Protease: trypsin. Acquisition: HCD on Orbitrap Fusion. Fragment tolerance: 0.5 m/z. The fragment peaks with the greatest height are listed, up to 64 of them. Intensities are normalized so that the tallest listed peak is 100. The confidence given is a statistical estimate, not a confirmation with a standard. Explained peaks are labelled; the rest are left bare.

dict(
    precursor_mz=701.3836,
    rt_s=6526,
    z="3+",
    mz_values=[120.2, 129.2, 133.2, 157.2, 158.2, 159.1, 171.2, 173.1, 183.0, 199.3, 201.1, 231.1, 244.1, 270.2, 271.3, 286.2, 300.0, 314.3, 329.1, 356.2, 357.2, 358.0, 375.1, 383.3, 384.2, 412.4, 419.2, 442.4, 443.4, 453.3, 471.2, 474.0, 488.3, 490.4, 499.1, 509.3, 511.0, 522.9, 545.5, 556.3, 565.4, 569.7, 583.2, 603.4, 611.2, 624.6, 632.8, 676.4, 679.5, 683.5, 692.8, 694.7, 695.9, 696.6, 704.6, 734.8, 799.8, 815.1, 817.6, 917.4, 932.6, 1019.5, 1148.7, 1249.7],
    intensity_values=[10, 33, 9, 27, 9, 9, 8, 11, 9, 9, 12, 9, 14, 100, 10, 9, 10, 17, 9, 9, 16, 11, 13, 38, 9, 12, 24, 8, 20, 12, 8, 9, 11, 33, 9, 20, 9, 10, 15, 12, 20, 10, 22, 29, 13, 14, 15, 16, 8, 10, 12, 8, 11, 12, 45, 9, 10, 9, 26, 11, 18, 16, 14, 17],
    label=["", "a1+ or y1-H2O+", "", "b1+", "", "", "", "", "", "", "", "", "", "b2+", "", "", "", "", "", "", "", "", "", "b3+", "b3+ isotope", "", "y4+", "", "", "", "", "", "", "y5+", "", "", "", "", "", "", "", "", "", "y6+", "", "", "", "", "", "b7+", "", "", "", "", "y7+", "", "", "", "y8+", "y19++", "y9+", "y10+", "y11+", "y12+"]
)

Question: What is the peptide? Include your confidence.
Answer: (carb)-ILLSGVGGITESDITLANASK [probable, 90%]

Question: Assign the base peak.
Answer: The signal at m/z 270.2 is annotated b2+: the first 2 residues (IL), charge 1+.

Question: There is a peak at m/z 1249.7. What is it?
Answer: Peak at m/z 1249.7, assigned y12+: the last 12 residues (TESDITLANASK), charge 1+.

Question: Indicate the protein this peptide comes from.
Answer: Translation initiation factor IF-2 (infB, A0A2N9AQR3), residues 820 to 840.

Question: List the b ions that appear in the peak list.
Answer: b1, b2, b3 and b7.